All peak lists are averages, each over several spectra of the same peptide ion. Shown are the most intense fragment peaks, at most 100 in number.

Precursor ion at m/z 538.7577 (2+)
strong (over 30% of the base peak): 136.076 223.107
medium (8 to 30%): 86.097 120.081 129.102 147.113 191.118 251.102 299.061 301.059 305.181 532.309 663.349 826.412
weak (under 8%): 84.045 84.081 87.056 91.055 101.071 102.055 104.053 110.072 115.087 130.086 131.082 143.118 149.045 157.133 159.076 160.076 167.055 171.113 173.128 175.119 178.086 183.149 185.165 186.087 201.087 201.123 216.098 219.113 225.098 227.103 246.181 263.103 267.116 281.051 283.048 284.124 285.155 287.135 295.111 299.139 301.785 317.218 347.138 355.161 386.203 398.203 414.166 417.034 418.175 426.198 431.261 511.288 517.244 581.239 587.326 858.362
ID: SYYMTNAVK (high, 99%)
Monoisotopic mass: 1075.5008 Da | Intensity explained: 63% | Backbone bonds with an ion: 7 of 8 | Protein match: 6-phospho-beta-glucosidase BglA (bglA, Q46829) | Residues: 315-323 | Order taken from the database: S1-Y2
Assignments:
84.081  imm(K-17)
87.056  imm(N)
104.053  imm(M)
129.102  y1-18
130.086  y1-17
136.076  imm(Y)
143.118  int. AV-28
147.113  y1
171.113  int. AV
186.087  int. NA
216.098  int. TN
223.107  a2
246.181  y2
251.102  b2
267.116  int. YM-28
285.155  int. NAV
287.135  int. TNA
295.111  int. YM
317.218  y3
347.138  int. MTN
386.203  int. TNAV
414.166  b3
418.175  int. MTNA
431.261  y4
532.309  y5
663.349  y6
826.412  y7

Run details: Organism of origin: Escherichia coli. The fragmentation method was HCD.